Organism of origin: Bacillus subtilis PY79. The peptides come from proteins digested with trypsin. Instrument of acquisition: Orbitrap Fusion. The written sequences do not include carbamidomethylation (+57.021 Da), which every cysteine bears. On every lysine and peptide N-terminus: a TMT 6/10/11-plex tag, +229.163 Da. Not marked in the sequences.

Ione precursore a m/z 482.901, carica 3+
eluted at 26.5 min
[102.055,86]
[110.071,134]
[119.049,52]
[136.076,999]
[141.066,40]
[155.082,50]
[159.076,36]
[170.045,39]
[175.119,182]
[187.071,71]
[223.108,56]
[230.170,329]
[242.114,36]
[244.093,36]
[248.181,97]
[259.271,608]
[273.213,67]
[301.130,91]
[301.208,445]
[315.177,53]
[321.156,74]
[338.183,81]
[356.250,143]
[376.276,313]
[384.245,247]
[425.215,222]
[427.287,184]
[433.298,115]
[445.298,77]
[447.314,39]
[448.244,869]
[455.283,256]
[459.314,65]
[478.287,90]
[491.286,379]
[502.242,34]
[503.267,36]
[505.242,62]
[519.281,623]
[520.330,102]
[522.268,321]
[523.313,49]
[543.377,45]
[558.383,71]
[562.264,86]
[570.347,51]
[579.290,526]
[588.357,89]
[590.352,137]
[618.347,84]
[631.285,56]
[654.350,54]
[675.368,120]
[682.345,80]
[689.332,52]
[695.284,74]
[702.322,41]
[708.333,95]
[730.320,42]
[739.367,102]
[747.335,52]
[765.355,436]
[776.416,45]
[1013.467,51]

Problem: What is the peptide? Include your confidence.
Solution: AM(ox)AYGEGPSYR (0.99)

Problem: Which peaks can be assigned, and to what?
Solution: 102.06 [imm. E]; 136.08 [imm. Y]; 155.08 [internal GP]; 159.08 [internal GE-CO]; 175.12 [y1]; 187.07 [internal GE]; 230.17 [whole tag]; 242.11 [internal GPS]; 244.09 [internal GEG]; 273.21 [a1]; 301.21 [b1]; 321.16 [y2-NH3]; 338.18 [y2]; 384.25 [b2-CH4SO]; 425.22 [y3]; 448.24 [b2]; 455.28 [b3-CH4SO]; 491.29 [a3]; 505.24 [y4-NH3]; 519.28 [b3]; 522.27 [y4]; 562.26 [y5-NH3]; 579.29 [y5]; 618.35 [b4-CH4SO]; 654.35 [a4]; 675.37 [b5-CH4SO]; 682.35 [b4]; 708.33 [y6]; 739.37 [b5]; 765.36 [y7]

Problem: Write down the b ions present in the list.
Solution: b1, b2, b3, b4 and b5.